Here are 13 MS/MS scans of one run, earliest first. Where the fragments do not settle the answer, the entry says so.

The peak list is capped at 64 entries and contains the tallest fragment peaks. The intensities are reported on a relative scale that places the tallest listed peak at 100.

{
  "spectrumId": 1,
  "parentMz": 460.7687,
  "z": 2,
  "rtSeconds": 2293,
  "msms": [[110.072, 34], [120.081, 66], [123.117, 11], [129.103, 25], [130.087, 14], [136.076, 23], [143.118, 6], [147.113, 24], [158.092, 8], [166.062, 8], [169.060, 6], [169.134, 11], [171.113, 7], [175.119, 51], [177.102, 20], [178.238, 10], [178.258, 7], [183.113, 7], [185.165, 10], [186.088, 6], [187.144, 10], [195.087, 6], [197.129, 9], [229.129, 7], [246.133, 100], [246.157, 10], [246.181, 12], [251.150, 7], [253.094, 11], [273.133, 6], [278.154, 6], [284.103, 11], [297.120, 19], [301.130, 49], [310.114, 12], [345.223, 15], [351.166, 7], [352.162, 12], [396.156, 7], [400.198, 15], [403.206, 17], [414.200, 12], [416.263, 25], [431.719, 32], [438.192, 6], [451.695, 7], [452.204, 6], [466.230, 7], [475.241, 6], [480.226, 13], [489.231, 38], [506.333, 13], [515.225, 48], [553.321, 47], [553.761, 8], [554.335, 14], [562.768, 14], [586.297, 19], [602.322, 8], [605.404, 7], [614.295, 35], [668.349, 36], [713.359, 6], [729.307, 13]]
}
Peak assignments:
120.08	imm F
129.10	y1-H2O
130.09	y1-NH3
147.11	y1
169.06	b2-H2O
246.18	y2
297.12	b3-H2O
414.20	b4
506.33	y4
605.40	y5
Possible sequences:
#1 EGQVFIVK isolated at M+1 [moderate]

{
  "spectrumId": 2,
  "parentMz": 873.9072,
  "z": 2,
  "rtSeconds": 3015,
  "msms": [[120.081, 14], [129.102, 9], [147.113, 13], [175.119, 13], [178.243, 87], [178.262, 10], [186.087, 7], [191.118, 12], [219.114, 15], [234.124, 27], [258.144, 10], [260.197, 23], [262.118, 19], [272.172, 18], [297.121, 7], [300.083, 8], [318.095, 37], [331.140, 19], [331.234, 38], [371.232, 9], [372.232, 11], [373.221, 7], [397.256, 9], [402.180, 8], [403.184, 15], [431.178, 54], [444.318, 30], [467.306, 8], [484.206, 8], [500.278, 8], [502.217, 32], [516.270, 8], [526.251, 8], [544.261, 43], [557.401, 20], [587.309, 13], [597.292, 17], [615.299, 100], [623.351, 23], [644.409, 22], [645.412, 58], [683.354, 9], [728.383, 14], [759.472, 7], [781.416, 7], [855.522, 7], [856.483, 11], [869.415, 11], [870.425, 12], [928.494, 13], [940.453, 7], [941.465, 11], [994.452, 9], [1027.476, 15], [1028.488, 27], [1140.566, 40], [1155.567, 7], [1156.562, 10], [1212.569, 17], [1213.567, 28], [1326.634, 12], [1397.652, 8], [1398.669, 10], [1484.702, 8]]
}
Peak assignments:
120.08	imm F
175.12	y1
191.12	a2
219.11	b2
272.17	y2
373.22	y3
683.35	y5
869.42	y7
870.43	y7 iso1
940.45	y8
1027.48	y9
1028.49	y9 iso1
1212.57	y11
1213.57	y11 iso1
1397.65	y13
Possible sequences:
#1 FAEGQGQSAGEFYTPR isolated at M+2 [strong]
Calculated mass: 1743.7853 Da | Share of listed intensity explained: 18% | Residues the ladder does not order: F1-A2, G4-Q5, G6-Q7, G10-E11, F12-Y13

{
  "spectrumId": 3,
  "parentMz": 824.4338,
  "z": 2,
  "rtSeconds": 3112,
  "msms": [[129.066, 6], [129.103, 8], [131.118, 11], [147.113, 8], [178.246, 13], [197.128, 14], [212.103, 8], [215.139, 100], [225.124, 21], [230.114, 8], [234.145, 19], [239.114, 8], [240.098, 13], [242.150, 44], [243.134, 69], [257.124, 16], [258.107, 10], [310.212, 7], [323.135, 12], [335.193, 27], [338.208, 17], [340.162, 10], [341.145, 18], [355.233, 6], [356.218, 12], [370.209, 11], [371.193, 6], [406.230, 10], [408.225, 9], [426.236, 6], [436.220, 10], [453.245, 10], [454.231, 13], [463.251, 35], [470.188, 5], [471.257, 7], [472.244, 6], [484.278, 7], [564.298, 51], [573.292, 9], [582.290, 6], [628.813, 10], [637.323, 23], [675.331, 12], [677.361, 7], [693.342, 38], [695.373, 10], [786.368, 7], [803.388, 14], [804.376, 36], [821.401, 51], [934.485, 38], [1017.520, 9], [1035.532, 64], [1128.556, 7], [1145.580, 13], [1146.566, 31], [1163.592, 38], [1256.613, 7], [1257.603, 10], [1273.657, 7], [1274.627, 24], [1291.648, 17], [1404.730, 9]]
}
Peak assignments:
129.07	internal GA
129.10	y1-H2O
147.11	y1
212.10	internal QT-H2O
215.14	a2
225.12	b2-H2O
230.11	internal QT
234.15	y2
240.10	internal QE-H2O
242.15	internal IQ
243.13	b2
257.12	internal QQ
258.11	internal QE
335.19	y3
338.21	b3-H2O
355.23	internal IIQ
356.22	b3
370.21	internal IQQ
371.19	internal IQE
406.23	y4
463.25	y5
471.26	internal IQQT
484.28	b4
564.30	y6
573.29	y11-H2O++
637.32	y12-H2O++
675.33	y7-H2O
693.34	y7
695.37	b6-H2O
803.39	y8-H2O
804.38	y8-NH3
821.40	y8
934.49	y9
1017.52	y10-H2O
1035.53	y10
1145.58	y11-H2O
1146.57	y11-NH3
1163.59	y11
1274.63	y12-NH3
1291.65	y12
1404.73	y13
Possible sequences:
#1 EIIQQTIQETGATSK isolated at M+1 [very strong]
Calculated mass: 1645.8523 Da | Share of listed intensity explained: 82% | Residues the ladder does not order: E1-I2

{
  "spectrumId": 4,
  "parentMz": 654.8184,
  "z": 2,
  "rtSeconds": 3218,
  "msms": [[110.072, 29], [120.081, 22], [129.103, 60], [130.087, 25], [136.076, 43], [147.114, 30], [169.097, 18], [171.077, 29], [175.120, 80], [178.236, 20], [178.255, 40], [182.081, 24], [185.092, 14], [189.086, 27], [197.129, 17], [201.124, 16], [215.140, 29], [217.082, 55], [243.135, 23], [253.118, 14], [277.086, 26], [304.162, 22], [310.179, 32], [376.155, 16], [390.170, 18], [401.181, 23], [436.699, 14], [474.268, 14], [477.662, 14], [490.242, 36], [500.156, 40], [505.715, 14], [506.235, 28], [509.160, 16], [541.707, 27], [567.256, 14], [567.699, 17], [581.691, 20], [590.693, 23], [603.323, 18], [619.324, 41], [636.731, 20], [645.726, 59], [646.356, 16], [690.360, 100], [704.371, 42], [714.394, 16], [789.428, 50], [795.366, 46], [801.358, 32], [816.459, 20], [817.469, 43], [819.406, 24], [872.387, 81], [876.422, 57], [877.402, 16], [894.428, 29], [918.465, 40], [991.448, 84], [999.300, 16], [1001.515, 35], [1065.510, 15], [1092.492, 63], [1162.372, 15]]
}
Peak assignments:
175.12	y1
215.14	a2
243.14	b2
304.16	y2
376.16	internal M(+15.99)EV
390.17	b3
619.32	y5
690.36	y6
789.43	y7
918.47	y8
1001.52	y9-CH4SO
1065.51	y9
Possible sequences:
#1 LEM(+15.99)EVALMAER isolated at M+1 [strong]
Calculated mass: 1306.6261 Da | Share of listed intensity explained: 23% | Residues the ladder does not order: L1-E2, L7-A9

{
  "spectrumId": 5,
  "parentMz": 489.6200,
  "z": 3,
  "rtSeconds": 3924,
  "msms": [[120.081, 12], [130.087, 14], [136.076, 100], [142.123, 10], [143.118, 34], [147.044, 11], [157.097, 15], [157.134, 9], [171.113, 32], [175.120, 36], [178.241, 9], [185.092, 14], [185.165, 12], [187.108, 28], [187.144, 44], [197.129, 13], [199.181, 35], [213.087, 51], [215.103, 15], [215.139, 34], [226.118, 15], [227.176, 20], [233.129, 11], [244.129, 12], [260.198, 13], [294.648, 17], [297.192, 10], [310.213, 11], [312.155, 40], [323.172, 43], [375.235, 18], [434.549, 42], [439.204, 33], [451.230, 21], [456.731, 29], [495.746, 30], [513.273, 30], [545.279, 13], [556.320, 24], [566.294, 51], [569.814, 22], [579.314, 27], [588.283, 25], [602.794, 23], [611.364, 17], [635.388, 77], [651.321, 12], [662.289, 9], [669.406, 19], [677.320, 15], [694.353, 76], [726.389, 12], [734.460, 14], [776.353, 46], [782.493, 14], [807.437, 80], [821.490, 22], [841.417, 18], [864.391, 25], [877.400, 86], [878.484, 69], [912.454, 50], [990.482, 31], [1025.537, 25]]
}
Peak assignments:
175.12	y1
187.14	a2
197.13	b2-H2O
215.14	b2
310.21	b3-H2O
456.73	y8++
513.27	y9++
569.81	y10++
611.36	y5
726.39	y6
841.42	y7
912.45	y8
1025.54	y9
Possible sequences:
#1 ITILIADDHSLVR isolated at M+1 [very strong]
Calculated mass: 1464.8300 Da | Share of listed intensity explained: 19% | Residues the ladder does not order: I1-T2, H9-V12

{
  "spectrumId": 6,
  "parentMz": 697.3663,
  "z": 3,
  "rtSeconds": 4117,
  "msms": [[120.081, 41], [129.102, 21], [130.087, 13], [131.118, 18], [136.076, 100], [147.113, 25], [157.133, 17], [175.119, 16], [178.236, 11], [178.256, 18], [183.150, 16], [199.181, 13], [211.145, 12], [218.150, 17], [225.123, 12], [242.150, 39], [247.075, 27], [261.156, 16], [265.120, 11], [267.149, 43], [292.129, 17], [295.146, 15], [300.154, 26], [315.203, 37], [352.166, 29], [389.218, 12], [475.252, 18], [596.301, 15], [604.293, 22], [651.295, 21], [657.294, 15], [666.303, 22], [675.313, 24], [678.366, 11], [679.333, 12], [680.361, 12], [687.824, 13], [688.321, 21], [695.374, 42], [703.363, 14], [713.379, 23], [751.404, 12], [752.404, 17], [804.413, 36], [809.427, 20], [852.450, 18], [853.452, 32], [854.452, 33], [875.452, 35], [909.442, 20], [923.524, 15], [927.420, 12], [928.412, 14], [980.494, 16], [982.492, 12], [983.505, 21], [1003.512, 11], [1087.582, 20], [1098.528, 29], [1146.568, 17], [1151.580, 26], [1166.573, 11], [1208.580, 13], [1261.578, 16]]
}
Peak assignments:
129.10	y1-H2O
130.09	y1-NH3
136.08	imm Y
147.11	y1
300.15	internal VEA
475.25	y4
596.30	b7-H2O
604.29	y5
695.37	b8-H2O
703.36	y6
713.38	b8
804.41	y7
875.45	y8
923.52	b10
1003.51	y9
1166.57	y10
Possible sequences:
#1 SPATVGTVPIYQATVEAQEK isolated at M+1 [strong]
Calculated mass: 2088.0739 Da | Share of listed intensity explained: 31% | Residues the ladder does not order: S1-V8, P9-I10, A17-E19

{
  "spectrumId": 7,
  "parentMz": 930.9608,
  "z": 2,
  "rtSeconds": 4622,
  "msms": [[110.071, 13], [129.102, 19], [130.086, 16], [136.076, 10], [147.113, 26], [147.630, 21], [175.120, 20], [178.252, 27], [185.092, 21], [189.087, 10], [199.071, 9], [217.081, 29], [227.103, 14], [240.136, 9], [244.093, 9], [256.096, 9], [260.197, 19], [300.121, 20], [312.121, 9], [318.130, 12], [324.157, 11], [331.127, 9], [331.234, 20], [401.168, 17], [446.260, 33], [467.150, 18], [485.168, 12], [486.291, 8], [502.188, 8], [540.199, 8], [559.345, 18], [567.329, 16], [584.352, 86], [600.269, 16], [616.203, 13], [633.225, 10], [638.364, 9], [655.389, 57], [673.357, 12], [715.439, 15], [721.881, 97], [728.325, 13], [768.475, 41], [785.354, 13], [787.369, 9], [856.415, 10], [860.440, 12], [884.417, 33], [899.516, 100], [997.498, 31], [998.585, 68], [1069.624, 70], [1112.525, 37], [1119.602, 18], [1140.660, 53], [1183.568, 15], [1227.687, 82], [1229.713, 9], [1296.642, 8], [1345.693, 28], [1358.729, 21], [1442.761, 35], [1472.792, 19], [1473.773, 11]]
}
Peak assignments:
175.12	y1
189.09	internal SE-CO
199.07	internal SE-H2O
217.08	internal SE
240.14	internal APA
244.09	internal EN
331.13	internal SEN
485.17	b6-NH3
502.19	b6
567.33	y6-NH3
584.35	y6
616.20	b7-NH3
633.23	b7
638.36	y7-NH3
655.39	y7
768.48	y8
899.52	y9
998.59	y10
1069.62	y11
1140.66	y12
1227.69	y13
1358.73	y14
Possible sequences:
#1 GGGSENMSAAVMLAPAAGIR isolated at M+1 [very strong]
Calculated mass: 1858.9030 Da | Share of listed intensity explained: 48% | Residues the ladder does not order: G1-N6, P15-I19

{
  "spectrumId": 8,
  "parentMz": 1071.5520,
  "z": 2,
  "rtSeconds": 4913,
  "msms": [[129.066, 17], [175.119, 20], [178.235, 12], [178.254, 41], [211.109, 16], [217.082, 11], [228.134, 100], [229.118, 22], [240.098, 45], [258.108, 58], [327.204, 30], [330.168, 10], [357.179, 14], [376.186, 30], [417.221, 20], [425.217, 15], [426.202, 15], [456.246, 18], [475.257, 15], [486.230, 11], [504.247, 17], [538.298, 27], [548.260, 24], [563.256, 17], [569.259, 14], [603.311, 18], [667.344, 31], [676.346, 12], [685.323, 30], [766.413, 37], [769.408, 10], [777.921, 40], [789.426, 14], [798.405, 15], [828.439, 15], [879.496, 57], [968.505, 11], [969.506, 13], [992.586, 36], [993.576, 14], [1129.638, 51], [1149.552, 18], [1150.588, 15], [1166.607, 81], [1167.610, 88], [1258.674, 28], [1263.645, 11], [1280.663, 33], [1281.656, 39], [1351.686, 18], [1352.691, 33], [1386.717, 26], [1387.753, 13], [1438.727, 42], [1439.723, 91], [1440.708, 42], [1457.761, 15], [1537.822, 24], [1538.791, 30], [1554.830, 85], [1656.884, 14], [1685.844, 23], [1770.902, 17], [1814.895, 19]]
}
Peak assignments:
175.12	y1
240.10	b2-H2O
258.11	b2
330.17	internal IDT
357.18	internal QID
425.22	y3
426.20	internal PAQE
538.30	y4
563.26	internal PAQEH
569.26	b5-H2O
667.34	y5
676.35	internal PAQEHL
766.41	y6
769.41	y13-NH3++
777.92	y13++
828.44	y14++
879.50	y7
992.59	y8
1129.64	y9
1258.67	y10
1386.72	y11
1457.76	y12
1537.82	y13-NH3
1554.83	y13
1770.90	y15
Possible sequences:
#1 EQIDTPAQEHLIVELYSR isolated at M+1 [very strong]
Calculated mass: 2140.0800 Da | Share of listed intensity explained: 39% | Residues the ladder does not order: E1-Q2, Y16-S17

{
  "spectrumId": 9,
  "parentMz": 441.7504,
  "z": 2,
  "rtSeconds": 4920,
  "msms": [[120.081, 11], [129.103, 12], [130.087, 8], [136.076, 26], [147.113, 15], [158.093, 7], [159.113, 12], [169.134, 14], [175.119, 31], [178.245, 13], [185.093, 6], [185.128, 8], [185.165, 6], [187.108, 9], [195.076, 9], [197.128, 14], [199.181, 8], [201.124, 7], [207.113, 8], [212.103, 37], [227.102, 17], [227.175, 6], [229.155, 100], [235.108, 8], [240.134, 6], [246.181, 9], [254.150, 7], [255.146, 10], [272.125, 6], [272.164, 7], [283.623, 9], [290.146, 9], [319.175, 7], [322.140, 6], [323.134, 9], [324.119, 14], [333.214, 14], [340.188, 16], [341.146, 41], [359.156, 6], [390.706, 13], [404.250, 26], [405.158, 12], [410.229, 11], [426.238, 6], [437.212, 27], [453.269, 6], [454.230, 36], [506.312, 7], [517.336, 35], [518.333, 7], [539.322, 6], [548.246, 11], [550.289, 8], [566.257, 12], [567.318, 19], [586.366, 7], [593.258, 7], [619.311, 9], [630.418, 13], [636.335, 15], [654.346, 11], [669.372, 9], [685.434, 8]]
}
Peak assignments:
195.08	b2-NH3
212.10	b2
229.16	y2
323.13	b3-H2O
324.12	b3-NH3
340.19	internal PEI
341.15	b3
426.24	a4
453.27	internal PEIL
454.23	b4
539.32	a5
550.29	b5-NH3
567.32	b5
636.34	b6-H2O
654.35	b6
Possible sequences:
#1 NPEILSPL [strong]
Calculated mass: 881.4858 Da | Share of listed intensity explained: 37% | Residues the ladder does not order: N1-P2, P7-L8

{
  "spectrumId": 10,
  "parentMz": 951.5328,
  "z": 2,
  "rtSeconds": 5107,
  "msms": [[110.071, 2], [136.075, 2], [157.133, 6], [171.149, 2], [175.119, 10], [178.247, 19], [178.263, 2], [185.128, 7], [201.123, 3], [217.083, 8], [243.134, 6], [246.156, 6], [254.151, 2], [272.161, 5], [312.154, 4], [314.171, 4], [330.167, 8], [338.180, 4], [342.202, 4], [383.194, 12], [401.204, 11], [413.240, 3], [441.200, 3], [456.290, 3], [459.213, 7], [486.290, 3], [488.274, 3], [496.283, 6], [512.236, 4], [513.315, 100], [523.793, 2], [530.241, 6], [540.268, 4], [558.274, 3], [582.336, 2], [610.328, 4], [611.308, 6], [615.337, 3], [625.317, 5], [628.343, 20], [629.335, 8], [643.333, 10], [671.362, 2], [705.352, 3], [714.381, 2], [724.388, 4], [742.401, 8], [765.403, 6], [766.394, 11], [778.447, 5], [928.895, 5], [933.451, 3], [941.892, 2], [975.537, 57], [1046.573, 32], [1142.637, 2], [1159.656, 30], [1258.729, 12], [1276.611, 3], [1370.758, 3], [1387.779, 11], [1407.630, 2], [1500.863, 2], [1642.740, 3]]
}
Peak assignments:
110.07	imm H
157.13	a2
175.12	y1
185.13	b2
201.12	internal IS
217.08	internal SE
243.13	internal EL
254.15	b3-H2O
272.16	b3
312.15	internal ISE-H2O
330.17	internal ISE
342.20	internal LEV
383.19	b4-H2O
401.20	b4
413.24	internal EVLA
456.29	y4
488.27	y9++
496.28	b5-H2O
513.32	y5
523.79	y10++
611.31	y6-NH3
615.34	a6
625.32	b6-H2O
628.34	y6
643.33	b6
714.38	b14-H2O++
724.39	b7-H2O
742.40	b7
765.40	y7
975.54	y9
1046.57	y10
1142.64	y11-NH3
1159.66	y11
1258.73	y12
1387.78	y13
1500.86	y14
Possible sequences:
#1 AISELEVLAPLHN(+0.98)GPALR isolated at M+1 [moderate]

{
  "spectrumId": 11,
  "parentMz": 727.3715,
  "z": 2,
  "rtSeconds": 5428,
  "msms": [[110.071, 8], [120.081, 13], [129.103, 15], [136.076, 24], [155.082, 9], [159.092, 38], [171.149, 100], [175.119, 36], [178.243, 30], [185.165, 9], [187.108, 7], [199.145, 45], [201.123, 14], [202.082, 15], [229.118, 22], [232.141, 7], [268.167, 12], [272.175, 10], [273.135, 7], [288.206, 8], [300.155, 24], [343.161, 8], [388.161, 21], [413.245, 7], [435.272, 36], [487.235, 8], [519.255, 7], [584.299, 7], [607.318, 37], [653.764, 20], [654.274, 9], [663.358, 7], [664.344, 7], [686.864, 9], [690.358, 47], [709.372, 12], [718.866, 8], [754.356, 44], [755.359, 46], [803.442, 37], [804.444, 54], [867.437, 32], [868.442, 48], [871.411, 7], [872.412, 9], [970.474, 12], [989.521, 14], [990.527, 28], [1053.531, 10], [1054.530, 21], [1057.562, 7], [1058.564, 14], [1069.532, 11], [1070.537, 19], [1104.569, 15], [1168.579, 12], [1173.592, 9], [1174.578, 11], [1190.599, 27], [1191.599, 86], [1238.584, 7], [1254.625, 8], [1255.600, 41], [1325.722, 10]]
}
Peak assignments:
120.08	imm F
159.09	imm W
171.15	a2
175.12	y1
199.15	b2
268.17	b3-H2O
288.21	y2
388.16	internal SNW
435.27	y3
607.32	y5
690.36	y6-CH4SO
754.36	y6
755.36	y6 iso1
803.44	y7-CH4SO
804.44	y7-CH4SO iso1
867.44	y7
868.44	y7 iso1
989.52	y8-CH4SO
990.53	y8-CH4SO iso1
1053.53	y8
1054.53	y8 iso1
1190.60	y10-CH4SO
1191.60	y10-CH4SO iso1
Possible sequences:
#1 VVSNWIM(+15.99)GDFLR isolated at M+1 [strong]
Calculated mass: 1451.7231 Da | Share of listed intensity explained: 62% | Residues the ladder does not order: S3-N4, G8-D9

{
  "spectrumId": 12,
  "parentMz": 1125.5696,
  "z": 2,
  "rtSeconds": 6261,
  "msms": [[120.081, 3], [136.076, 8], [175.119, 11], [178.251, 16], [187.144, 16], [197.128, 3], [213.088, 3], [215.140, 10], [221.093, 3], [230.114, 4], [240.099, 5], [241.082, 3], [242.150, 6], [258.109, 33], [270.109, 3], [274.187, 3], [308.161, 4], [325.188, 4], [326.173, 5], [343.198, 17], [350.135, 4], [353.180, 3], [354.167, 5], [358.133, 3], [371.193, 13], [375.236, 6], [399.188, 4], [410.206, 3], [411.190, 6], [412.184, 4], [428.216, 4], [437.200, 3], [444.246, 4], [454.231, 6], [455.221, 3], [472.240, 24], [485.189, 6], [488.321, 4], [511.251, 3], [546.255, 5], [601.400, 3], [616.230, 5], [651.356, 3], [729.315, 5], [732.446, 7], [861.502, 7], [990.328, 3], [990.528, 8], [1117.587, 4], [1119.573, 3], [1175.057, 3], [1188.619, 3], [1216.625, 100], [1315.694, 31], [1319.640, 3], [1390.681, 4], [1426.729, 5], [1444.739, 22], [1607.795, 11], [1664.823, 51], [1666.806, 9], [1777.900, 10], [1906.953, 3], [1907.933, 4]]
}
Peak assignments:
136.08	imm Y
175.12	y1
187.14	a2
197.13	b2-H2O
215.14	b2
221.09	internal GY
230.11	internal QE-CO
240.10	internal QE-H2O
242.15	internal IQ
258.11	internal QE
274.19	y2
325.19	b3-H2O
326.17	b3-NH3
343.20	b3
350.14	internal GYE
353.18	internal IQE-H2O
371.19	internal IQE
375.24	y3
428.22	internal QEIG
444.25	a4
454.23	b4-H2O
472.24	b4
485.19	internal PEEE
488.32	y4
601.40	y5
616.23	internal PEEEM
729.32	internal PEEEML
732.45	y6
990.53	y8
1119.57	y9
1216.63	y10
1315.69	y11
1426.73	y12-H2O
1444.74	y12
1607.80	y13
1664.82	y14
1777.90	y15
1906.95	y16
Possible sequences:
#1 TIQEIGYEVPEEEMLLTVR isolated at M+1 [very strong]
Calculated mass: 2248.1297 Da | Share of listed intensity explained: 81% | Residues the ladder does not order: T1-I2

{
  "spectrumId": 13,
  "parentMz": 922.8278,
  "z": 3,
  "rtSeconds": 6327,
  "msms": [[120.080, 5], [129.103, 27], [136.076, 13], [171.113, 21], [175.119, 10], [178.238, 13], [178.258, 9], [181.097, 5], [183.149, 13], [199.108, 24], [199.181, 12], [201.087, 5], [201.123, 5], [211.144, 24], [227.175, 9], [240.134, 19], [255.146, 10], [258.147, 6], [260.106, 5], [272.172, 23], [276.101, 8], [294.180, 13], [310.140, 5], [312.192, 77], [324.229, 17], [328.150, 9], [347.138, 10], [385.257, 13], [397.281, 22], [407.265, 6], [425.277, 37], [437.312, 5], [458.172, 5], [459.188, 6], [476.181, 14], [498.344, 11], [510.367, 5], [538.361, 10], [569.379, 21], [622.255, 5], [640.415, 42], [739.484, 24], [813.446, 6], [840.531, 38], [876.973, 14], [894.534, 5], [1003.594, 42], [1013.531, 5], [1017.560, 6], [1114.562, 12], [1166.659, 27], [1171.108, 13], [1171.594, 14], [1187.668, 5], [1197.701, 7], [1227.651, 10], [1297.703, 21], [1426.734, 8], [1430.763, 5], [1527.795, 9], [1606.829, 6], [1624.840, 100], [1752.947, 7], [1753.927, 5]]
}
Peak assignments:
136.08	imm Y
171.11	a2
175.12	y1
181.10	b2-H2O
183.15	internal PL-CO
199.11	b2
199.18	internal LI-CO
201.09	internal AE
201.12	internal IS
211.14	internal PL
227.18	internal LI
240.13	internal EK-H2O
255.15	y2-NH3
258.15	internal EK
260.11	internal GMA
272.17	y2
276.10	internal SGM
294.18	b3-H2O
310.14	internal PTE-H2O
312.19	b3
324.23	internal PLI
328.15	internal PTE
347.14	internal SGMA
385.26	y3
397.28	a4
407.27	b4-H2O
425.28	b4
437.31	internal PLII
458.17	internal MYY
498.34	y4
510.37	a5
538.36	b5
569.38	y5
622.26	internal PTEMY
640.42	y6
739.48	y7
840.53	y8
876.97	y15++
1003.59	y9
1013.53	b10
1114.56	y20++
1166.66	y10
1171.11	y21++
1227.65	y22++
1297.70	y11
1426.73	y12
1527.80	y13
1606.83	y14-H2O
1624.84	y14
1752.95	y15
Possible sequences:
#1 TPLIISGMAEKPTEMYYTVAAIIPR isolated at M+1 [very strong]
Calculated mass: 2764.4543 Da | Share of listed intensity explained: 87% | Residues the ladder does not order: T1-P2, S6-E10

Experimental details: Species: Moorella thermoacetica ATCC 39073. Sample conditions: strain: ATCC 39073. Protein digestion was performed with trypsin. Which instrument and fragmentation? Orbitrap Fusion Lumos and HCD.